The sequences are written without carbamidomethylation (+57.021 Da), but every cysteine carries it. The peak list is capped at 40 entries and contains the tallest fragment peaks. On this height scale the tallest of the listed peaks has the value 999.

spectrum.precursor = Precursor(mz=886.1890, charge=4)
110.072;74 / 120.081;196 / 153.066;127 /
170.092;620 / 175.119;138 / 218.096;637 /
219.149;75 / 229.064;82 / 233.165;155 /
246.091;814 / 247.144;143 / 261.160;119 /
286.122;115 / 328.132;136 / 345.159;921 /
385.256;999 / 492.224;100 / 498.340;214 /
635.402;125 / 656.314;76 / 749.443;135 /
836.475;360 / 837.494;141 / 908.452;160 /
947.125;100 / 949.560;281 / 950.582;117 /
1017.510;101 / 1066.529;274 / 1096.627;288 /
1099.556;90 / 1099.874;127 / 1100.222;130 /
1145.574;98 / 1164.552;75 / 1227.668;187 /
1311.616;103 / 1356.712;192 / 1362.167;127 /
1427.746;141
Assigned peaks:
110.072: imm H
120.081: imm F
175.119: y1
218.096: a2
219.149: int(VF-CO)
229.064: b2-NH3
233.165: int(FI-CO)
246.091: b2
247.144: int(VF)
261.160: int(FI)
328.132: b3-NH3
345.159: b3
385.256: y3
492.224: b4
498.340: y4
635.402: y5
749.443: y6
836.475: y7
908.452: y24(3+)
949.560: y8
1017.510: y27(3+)
1066.529: y28(3+)
1096.627: y9
1099.556: y29(3+)
1227.668: y10
1356.712: y11
1362.167: y24(2+)
1427.746: y12
Match: NMVFIVDPAHETTAELMNTAEMFLSNHIPLR - 99%
Mods: none
Formula: C156H245N41O47S3
Theoretical neutral mass: 3540.7204 Da
Explained intensity: 80%
Bond coverage: 15 of 30
Organism: Homo sapiens

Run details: Source organism: Homo sapiens. Fragmentation used: HCD.